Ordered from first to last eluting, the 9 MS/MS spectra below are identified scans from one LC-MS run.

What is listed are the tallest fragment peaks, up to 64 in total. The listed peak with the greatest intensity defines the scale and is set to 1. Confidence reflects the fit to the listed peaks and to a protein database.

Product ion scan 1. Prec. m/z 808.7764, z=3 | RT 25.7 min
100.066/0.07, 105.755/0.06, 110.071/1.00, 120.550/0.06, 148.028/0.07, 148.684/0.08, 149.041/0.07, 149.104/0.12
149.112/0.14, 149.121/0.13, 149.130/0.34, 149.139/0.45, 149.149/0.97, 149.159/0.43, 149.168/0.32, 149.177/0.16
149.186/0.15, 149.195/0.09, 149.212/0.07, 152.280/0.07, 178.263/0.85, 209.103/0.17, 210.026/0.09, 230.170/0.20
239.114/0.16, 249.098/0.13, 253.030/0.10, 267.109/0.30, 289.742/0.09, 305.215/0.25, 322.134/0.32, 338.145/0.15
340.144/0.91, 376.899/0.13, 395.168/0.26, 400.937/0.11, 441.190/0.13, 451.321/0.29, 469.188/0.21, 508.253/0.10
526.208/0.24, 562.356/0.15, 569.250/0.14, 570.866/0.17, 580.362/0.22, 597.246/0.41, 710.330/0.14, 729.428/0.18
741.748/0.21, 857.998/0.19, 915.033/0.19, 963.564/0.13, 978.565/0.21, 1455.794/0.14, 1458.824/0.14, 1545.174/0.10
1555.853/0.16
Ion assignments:
- y1, 451.321
- y2, 580.362
- y4^2, 570.866
- y7^2, 729.428
- y10^2, 857.998
- y13^2, 978.565
- b3, 340.144
- b4, 469.188
- b5, 526.208
- b6, 597.246
- b7, 710.330
- y2-18, 562.356
- b3-18, 322.134
- a4, 441.190
- a6, 569.250
- AHE internal, 338.145
- AHEG internal, 395.168
- imm H, 110.071
- whole tag, 305.215
Candidate: MAHEGALTGVTTDQK(+304.21)EK(+304.21) [99%]
Protein's organism: Mus musculus | Residues whose order the peaks leave open: M1-H3, T8-V10, T11-D13, Q14-K15

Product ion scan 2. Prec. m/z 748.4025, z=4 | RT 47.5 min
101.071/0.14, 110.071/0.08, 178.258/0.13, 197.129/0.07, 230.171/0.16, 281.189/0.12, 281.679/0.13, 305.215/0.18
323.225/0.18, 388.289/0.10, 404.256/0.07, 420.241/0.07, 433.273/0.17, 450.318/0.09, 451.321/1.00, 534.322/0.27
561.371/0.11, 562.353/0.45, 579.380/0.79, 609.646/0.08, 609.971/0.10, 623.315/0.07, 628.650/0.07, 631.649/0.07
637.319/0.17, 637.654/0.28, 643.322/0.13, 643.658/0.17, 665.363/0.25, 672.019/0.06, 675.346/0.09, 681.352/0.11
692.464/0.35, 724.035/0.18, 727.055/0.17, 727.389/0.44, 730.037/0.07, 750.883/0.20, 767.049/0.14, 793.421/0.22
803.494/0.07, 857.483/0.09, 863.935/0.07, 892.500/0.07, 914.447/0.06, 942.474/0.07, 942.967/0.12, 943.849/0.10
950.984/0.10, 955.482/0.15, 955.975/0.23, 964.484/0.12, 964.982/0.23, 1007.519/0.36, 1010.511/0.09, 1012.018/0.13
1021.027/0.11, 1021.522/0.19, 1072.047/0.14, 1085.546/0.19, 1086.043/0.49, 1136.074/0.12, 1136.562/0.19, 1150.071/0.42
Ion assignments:
- y1, 451.321
- y2, 579.380
- y3, 692.464
- b1, 433.273
- b2, 534.322
- b3, 665.363
- b4, 793.421
- b6, 1007.519
- b7, 1136.562
- b8^2, 637.319
- b10^2, 750.883
- b12^2, 863.935
- b13^2, 914.447
- b13^3, 609.971
- b14^2, 964.982
- b14^3, 643.658
- b15^2, 1021.522
- b15^3, 681.352
- b16^2, 1086.043
- b17^2, 1150.071
- b17^3, 767.049
- y2-18, 561.371
- y2-17, 562.353
- y2-17^2, 281.679
- y4-17, 803.494
- b14-18^2, 955.975
- imm Q, 101.071
- imm H, 110.071
- whole tag, 305.215
Candidate: (+304.21)-QTMQVDEHARPQ(+0.98)TTLEQLQK(+304.21) [95%]
Protein's organism: Mus musculus | Residues whose order the peaks leave open: V5-D6, A9-R10, P11-Q12

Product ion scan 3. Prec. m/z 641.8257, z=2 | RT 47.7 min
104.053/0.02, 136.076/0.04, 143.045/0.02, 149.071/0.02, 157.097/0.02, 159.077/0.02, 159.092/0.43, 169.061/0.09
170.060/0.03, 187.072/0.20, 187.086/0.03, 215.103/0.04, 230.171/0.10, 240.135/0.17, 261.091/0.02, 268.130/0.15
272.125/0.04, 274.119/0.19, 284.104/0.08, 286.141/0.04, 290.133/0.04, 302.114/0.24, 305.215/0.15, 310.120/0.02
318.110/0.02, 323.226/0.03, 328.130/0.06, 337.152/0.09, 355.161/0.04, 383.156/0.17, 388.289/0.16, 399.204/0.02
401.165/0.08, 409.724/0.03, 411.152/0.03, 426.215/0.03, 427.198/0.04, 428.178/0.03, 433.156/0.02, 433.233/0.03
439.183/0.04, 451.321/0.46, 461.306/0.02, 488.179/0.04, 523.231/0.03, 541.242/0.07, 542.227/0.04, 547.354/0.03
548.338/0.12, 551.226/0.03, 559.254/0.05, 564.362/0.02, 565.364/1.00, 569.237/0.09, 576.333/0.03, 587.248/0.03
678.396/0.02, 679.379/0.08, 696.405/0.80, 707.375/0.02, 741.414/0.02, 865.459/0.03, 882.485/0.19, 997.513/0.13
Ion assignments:
- y1, 451.321
- y2, 565.364
- y3, 696.405
- y4, 882.485
- y5, 997.513
- b2, 187.072
- b3, 286.141
- b4, 401.165
- b5, 587.248
- y2-18, 547.354
- y2-17, 548.338
- y3-18, 678.396
- y3-17, 679.379
- y4-17, 865.459
- y4-17^2, 433.233
- b2-18, 169.061
- b3-18, 268.130
- b4-18, 383.156
- b5-18, 569.237
- a2, 159.077
- a5, 559.254
- GV internal, 157.097
- VD internal, 215.103
- GVD internal, 272.125
- DW-28 internal, 274.119
- DW internal, 302.114
- DWM internal, 433.156
- imm M, 104.053
- imm W, 159.092
- whole tag, 305.215
Candidate: EGVDWMNK(+304.21) [99%]
Protein's organism: Mus musculus | Residues whose order the peaks leave open: E1-G2

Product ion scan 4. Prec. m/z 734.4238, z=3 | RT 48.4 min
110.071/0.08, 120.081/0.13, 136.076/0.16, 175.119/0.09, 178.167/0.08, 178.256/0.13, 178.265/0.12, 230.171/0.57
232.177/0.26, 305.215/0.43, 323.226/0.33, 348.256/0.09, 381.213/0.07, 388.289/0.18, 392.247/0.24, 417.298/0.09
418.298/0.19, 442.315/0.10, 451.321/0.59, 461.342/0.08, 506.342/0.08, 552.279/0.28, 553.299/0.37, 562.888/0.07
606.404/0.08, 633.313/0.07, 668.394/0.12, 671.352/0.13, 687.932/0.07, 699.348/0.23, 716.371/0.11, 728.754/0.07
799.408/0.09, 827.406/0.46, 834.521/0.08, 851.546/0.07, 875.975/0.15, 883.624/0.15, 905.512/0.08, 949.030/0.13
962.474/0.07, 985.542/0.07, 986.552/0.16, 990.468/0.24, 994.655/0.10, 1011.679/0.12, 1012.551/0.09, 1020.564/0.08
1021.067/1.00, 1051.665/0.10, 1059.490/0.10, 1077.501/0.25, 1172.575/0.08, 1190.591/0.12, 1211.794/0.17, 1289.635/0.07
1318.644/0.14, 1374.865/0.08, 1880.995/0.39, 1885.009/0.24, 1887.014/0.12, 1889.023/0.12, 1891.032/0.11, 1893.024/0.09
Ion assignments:
- y1, 451.321
- y2, 883.624
- y2^2, 442.315
- y3, 1011.679
- y3^2, 506.342
- y4^2, 562.888
- y5, 1211.794
- y5^2, 606.404
- y6, 1374.865
- y6^2, 687.932
- y9^2, 905.512
- b1, 392.247
- b2, 552.279
- b3, 699.348
- b4, 827.406
- b5, 990.468
- b6, 1077.501
- b7, 1190.591
- b8, 1318.644
- b9^2, 875.975
- y3-17, 994.655
- b6-18, 1059.490
- b7-18, 1172.575
- a3, 671.352
- a4, 799.408
- a5, 962.474
- parent-17^3, 728.754
- imm F, 120.081
- imm Y, 136.076
- whole tag, 305.215
Candidate: (+304.21)-SC(+57.02)FQYSIQK(+304.21)K(+304.21) [99%]
Protein's organism: Mus musculus | Residues whose order the peaks leave open: none

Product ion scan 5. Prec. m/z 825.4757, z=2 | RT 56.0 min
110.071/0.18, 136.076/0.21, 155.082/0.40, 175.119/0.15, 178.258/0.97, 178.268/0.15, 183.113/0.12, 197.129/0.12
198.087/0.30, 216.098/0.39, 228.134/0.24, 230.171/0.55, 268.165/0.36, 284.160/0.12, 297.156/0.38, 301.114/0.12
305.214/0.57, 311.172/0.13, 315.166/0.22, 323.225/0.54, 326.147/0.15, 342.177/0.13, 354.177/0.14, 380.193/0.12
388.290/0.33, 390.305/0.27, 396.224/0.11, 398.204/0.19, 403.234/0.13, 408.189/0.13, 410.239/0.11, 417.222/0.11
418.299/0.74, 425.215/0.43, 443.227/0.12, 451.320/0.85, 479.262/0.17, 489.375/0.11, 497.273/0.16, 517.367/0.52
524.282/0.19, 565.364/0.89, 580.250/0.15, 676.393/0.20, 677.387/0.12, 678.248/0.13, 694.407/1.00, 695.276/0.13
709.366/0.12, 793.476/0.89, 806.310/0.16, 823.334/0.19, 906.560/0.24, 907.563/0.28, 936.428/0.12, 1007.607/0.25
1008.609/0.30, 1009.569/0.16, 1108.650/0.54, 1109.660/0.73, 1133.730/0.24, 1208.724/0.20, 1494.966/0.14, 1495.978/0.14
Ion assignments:
- y1, 451.320
- y2, 565.364
- y3, 694.407
- y4, 793.476
- y5, 906.560
- y6, 1007.607
- y7, 1108.650
- b3, 228.134
- b4, 342.177
- b5, 443.227
- y3-18, 676.393
- y3-17, 677.387
- b5-18, 425.215
- b6-18, 524.282
- VNT-18 internal, 297.156
- VNT internal, 315.166
- whole tag, 305.214
- y5 13C, 907.563
- y6 13C, 1008.609
- y7 13C, 1109.660
Candidate: AGVNTVTTLVENK(+304.21) [99%]
Residues whose order the peaks leave open: A1-V3

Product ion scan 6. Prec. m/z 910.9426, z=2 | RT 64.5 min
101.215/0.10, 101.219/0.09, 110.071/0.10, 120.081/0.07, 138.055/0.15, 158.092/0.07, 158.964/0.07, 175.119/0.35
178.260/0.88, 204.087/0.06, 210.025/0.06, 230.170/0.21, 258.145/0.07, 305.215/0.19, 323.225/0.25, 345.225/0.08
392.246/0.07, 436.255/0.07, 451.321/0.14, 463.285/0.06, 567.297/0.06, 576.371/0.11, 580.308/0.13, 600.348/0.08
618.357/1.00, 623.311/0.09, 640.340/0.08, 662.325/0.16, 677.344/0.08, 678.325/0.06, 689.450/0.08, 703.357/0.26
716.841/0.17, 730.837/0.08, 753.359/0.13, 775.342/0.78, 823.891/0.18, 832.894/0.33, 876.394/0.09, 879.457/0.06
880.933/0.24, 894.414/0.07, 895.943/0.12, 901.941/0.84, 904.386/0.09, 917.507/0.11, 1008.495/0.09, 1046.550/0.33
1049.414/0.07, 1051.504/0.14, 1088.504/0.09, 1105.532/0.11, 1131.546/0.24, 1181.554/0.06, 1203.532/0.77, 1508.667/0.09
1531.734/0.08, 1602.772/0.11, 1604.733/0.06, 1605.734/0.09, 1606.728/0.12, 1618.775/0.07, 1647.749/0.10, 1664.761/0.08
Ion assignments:
- y1, 175.119
- y6, 618.357
- y9, 917.507
- y10, 1046.550
- b1, 436.255
- b2, 567.297
- b4, 775.342
- b5, 904.386
- b7, 1088.504
- b8, 1203.532
- y1-17, 158.092
- y6-18, 600.348
- a5, 876.394
- parent-18^2, 901.941
- SGL internal, 258.145
- whole tag, 305.215
Candidate: (+304.21)-MMADEALDSGLVSR + a sodium ion in place of a proton (+21.982 Da) (site open) [90%]
Protein's organism: Mus musculus

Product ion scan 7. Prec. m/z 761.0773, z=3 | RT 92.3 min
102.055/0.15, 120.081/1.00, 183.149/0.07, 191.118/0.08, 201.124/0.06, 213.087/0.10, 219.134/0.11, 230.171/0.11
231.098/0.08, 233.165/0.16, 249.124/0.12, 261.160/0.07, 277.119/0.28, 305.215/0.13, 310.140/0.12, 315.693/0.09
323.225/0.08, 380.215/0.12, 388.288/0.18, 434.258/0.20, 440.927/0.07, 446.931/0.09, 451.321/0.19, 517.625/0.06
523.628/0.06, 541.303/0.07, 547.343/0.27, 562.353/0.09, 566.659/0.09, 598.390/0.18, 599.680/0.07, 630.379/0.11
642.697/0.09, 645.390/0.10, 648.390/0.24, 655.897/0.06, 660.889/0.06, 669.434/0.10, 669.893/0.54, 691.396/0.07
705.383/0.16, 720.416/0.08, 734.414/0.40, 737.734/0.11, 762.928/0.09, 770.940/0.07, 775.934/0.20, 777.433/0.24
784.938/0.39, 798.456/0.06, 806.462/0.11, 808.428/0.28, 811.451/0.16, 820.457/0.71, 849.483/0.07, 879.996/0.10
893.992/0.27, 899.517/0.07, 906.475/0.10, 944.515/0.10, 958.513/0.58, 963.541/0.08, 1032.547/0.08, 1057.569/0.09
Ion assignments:
- y2, 219.134
- b1, 434.258
- b2, 547.343
- b3, 648.390
- b4, 777.433
- b5, 906.475
- b6^2, 669.893
- b7^2, 734.414
- b8^2, 784.938
- b9^2, 820.457
- b10^2, 893.992
- b11^2, 958.513
- y2-18, 201.124
- b3-18, 630.379
- b6-18^2, 660.889
- b8-18^2, 775.934
- b9-18^2, 811.451
- TE-18 internal, 213.087
- TE internal, 231.098
- FL-28 internal, 233.165
- FE-28 internal, 249.124
- FL internal, 261.160
- FE internal, 277.119
- EK(+304.21) internal, 562.353
- EEK(+304.21) internal, 691.396
- imm E, 102.055
- imm F, 120.081
- whole tag, 305.215
Candidate: (+304.21)-ELTEEK(+304.21)ETAFEFLS [99%]
Protein's organism: Mus musculus | Residues whose order the peaks leave open: L13-S14

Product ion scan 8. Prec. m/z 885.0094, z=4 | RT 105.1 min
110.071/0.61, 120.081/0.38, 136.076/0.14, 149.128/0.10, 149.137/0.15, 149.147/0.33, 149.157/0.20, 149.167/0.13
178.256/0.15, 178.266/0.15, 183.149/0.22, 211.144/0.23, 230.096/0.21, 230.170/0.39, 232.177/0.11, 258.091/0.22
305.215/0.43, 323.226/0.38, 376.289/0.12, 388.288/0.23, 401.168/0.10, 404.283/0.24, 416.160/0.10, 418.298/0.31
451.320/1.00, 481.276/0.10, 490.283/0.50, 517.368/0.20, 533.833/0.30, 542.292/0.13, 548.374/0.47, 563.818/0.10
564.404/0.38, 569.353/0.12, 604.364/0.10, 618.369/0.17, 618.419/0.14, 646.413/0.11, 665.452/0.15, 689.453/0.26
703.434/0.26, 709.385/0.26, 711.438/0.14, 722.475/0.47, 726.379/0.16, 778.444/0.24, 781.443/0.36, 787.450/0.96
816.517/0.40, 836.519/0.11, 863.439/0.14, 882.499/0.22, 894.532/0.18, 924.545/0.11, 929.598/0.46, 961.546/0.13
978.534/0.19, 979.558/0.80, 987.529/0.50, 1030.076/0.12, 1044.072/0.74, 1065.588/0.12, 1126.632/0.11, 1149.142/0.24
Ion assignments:
- y1, 451.320
- y2, 564.404
- y3, 665.452
- y4, 722.475
- y5, 882.499
- y6, 979.558
- y6^2, 490.283
- y7, 1126.632
- y7^2, 563.818
- b1, 418.298
- b4, 781.443
- b5, 894.532
- b8^2, 787.450
- b12^2, 987.529
- b13^2, 1044.072
- b15^2, 1149.142
- y6-18, 961.546
- y6-18^2, 481.276
- b8-18^2, 778.444
- LP-28 internal, 183.149
- LP internal, 211.144
- PC(+57.02)-28 internal, 230.096
- PC(+57.02) internal, 258.091
- PSSE internal, 401.168
- PC(+57.02)GT internal, 416.160
- imm F, 120.081
- imm Y, 136.076
- whole tag, 305.215
Candidate: (+304.21)-LAEYIC(+57.02)SK(+304.21)PSSELPLLFPC(+57.02)GTIK(+304.21) selected as M+1 [90%]
Protein's organism: Mus musculus | Residues whose order the peaks leave open: A2-Y4, C6-K8, P9-E12, P14-L15

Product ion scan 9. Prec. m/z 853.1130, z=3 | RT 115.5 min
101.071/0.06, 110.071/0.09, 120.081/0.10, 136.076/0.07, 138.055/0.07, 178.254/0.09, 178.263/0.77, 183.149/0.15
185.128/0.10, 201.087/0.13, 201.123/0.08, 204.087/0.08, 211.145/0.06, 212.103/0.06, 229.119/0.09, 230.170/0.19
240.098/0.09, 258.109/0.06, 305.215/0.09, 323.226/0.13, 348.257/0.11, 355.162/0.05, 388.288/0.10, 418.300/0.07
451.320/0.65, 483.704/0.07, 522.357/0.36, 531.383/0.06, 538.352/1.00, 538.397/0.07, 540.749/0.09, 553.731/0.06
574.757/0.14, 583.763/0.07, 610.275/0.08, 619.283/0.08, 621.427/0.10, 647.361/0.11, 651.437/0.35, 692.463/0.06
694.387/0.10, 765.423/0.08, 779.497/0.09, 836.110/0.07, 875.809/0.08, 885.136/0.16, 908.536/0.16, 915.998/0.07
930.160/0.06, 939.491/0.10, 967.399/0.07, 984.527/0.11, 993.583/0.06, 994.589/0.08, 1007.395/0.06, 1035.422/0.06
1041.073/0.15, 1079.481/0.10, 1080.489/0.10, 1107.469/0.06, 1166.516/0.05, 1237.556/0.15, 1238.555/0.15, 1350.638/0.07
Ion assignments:
- y1, 451.320
- y2, 538.352
- y3, 651.437
- y4, 779.497
- y5, 908.536
- b8^2, 483.704
- b9, 1079.481
- b10, 1166.516
- b10^2, 583.763
- b11, 1237.556
- b11^2, 619.283
- b12, 1350.638
- b10-18^2, 574.757
- b11-18^2, 610.275
- imm Q, 101.071
- imm F, 120.081
- whole tag, 305.215
- b9 13C, 1080.489
- b11 13C, 1238.555
Candidate: AM(+15.99)DFDRDVLSALAEVEQLSK(+304.21) [99%]
Protein's organism: Mus musculus | Residues whose order the peaks leave open: A1-V8, A13-V15

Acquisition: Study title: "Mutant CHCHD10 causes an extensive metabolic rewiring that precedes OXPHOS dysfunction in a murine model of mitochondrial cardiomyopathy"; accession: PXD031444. The biological source of the sample is Mus musculus. Sample details: material: heart. Proteins were subjected to digestion with trypsin. For these measurements the instrument was Orbitrap Fusion Lumos and fragmentation was done by HCD.